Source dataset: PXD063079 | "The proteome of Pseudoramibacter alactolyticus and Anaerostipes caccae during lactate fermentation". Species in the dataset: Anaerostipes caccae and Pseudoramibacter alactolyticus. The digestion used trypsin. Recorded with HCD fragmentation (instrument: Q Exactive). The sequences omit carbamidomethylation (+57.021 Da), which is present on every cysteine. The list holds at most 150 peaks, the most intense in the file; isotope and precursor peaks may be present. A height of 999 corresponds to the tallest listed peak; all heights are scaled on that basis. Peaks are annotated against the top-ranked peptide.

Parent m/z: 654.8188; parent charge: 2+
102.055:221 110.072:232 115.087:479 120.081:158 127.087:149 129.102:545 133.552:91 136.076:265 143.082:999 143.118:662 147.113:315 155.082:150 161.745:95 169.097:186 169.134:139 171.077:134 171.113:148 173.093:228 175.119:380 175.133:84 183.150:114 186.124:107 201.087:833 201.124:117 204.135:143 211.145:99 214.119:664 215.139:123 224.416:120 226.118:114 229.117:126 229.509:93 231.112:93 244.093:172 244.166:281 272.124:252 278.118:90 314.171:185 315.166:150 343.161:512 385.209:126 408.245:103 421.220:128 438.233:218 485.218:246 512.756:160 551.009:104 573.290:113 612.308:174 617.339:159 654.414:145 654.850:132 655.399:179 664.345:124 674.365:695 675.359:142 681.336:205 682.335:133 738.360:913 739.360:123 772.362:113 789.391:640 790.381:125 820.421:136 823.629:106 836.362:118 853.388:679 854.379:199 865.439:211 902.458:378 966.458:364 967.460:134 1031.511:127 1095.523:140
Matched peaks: 175.119 y1 +R | 485.218 y3 +YM[Oxidation] | 681.336 y5 +PV | 738.360 y6 +G | 853.388 y7 +D | 1095.523 y9 +EL | 143.082 b2 +AA | 214.119 b3 +A | 343.161 b4 +E | 421.220 y3-CH4SO | 617.339 y5-CH4SO | 674.365 y6-CH4SO | 789.391 y7-CH4SO | 836.362 y7-NH3 | 1031.511 y9-CH4SO | 438.233 b5-H2O | 115.087 a2 | 186.124 a3 | 315.166 a4 | 272.124 internal-AAE | 314.171 internal-AEL | 385.209 internal-AAEL | 102.055 imm E | 136.076 imm Y | 682.335 y5+i | 739.360 y6+i
Peptide matches:
1) AAAELDGPVYM[Oxidation]R, probability 99%
Elemental formula: C56H89N15O19S | Monoisotopic mass: 1307.6180 Da | Explained intensity: 50% | Taxon: Anaerostipes caccae | Order not shown by the fragments: P8-V9, Y10-M11